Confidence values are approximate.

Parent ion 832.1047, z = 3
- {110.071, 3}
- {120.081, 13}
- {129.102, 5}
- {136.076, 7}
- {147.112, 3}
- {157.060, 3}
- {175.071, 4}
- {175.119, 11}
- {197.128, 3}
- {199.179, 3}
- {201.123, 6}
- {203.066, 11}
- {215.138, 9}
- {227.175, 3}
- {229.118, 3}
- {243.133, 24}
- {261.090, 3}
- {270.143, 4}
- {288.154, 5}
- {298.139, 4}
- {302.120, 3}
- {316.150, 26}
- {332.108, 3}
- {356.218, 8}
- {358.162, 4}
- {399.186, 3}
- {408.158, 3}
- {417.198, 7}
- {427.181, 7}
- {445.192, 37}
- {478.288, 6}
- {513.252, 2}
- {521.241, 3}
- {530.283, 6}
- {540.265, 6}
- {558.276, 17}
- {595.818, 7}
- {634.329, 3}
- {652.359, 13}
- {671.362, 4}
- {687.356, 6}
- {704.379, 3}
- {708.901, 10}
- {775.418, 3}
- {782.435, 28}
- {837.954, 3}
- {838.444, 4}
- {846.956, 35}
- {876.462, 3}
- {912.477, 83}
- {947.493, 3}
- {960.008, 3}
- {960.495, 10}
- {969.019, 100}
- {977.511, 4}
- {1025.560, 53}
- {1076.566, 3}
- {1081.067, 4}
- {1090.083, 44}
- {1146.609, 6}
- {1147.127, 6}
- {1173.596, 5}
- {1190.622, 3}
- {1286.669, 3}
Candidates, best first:
  SDIEILMEFLLNVTTAPEFRR (confidence 99%)
Mods: none
Formula: C112H180N28O34S
Theoretical neutral mass: 2493.2937 Da
Backbone bonds with an ion: 16 of 20
Protein match: Cytochrome b-c1 complex subunit 2, mitochondrial (Uqcrc2, Q9DB77)
Protein's organism: Mus musculus
Neutral mass: 2493.292 Da
Order taken from the database: S1-D2, N12-V13, P17-E18, F19-R20
Annotated peaks: 120.081 = immonium F | 175.071 = a2 | 175.119 = y1 | 199.179 = internal IL-CO | 201.123 = internal VT | 203.066 = b2 | 215.138 = internal IE-CO | 227.175 = internal IL | 229.118 = internal DI | 243.133 = internal IE | 261.090 = internal ME | 270.143 = internal TAP | 288.154 = a3 | 298.139 = b3-H2O | 316.150 = b3 | 356.218 = internal IEI | 358.162 = internal DIE | 399.186 = internal TAPE | 408.158 = internal MEF | 417.198 = a4 | 427.181 = b4-H2O | 445.192 = b4 | 478.288 = y3 | 521.241 = internal LMEF | 530.283 = y9-NH3^2 | 540.265 = b5-H2O | 558.276 = b5 | 595.818 = y10^2 | 652.359 = y11^2 | 671.362 = b6 | 687.356 = y5-NH3 | 704.379 = y5 | 708.901 = y12^2 | 775.418 = y6 | 782.435 = y13^2 | 837.954 = y14-H2O^2 | 838.444 = y14-NH3^2 | 846.956 = y14^2 | 876.462 = y7 | 912.477 = y15^2 | 960.008 = y16-H2O^2 | 960.495 = y8-NH3 | 969.019 = y16^2 | 977.511 = y8 | 1025.560 = y17^2 | 1081.067 = y18-H2O^2 | 1090.083 = y18^2 | 1190.622 = y10 | 1286.669 = b11-H2O

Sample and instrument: organism=Mus musculus. Sample conditions: genotype: wild type; material: lung; extract: integral membrane fraction (carbonate-extracted); time: adult. Enzymatic digestion was performed using trypsin.